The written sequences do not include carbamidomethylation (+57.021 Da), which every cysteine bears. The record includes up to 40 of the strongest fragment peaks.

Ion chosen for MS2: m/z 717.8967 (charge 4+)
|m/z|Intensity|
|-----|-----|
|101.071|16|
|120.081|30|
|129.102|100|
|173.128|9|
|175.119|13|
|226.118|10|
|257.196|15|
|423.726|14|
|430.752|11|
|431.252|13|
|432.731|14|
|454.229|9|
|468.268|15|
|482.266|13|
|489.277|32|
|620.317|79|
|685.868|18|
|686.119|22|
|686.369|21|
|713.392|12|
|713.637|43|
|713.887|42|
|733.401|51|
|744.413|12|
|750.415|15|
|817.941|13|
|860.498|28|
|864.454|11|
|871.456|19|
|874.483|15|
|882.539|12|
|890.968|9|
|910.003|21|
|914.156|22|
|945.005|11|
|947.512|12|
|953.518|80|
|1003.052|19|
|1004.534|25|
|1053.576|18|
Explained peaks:
- 101.071: imm Q
- 120.081: imm F
- 129.102: b_2 2+
- 175.119: y_1
- 257.196: b_2
- 423.726: b_8-H2O 2+
- 431.252: y_7 2+
- 432.731: b_8 2+
- 482.266: b_9 2+
- 489.277: y_4
- 620.317: y_5
- 685.868: y_24 4+
- 686.119: y_24 4+ iso1
- 686.369: y_24 4+ iso2
- 713.392: precursor-H2O 4+
- 713.637: precursor-NH3 4+
- 713.887: precursor-NH3 4+ iso1
- 733.401: y_6
- 744.413: y_12 2+
- 750.415: b_20 3+
- 817.941: y_13 2+
- 864.454: b_8
- 871.456: y_23 3+
- 874.483: y_14 2+
- 890.968: b_16 2+
- 910.003: y_15 2+
- 914.156: y_24 3+
- 945.005: y_16-NH3 2+
- 947.512: b_17 2+
- 953.518: y_16 2+
- 1003.052: y_17 2+
- 1004.534: b_18 2+
- 1053.576: y_18 2+
Interpretation: KKGSSFQTVSALFRENLNKLMSNLR
P(correct): 99%
Calculated monoisotopic mass: 2867.5440 Da | Precursor mass error: +4.8 ppm | Explained intensity: 90% | Bond coverage: 16 of 24 | Organism: Homo sapiens | Measured neutral mass: 2867.558 Da

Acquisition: Sample organism: Homo sapiens. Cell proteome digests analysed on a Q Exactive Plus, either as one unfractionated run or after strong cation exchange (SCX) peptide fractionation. The proteins had been digested by trypsin. Fragmentation was done with HCD.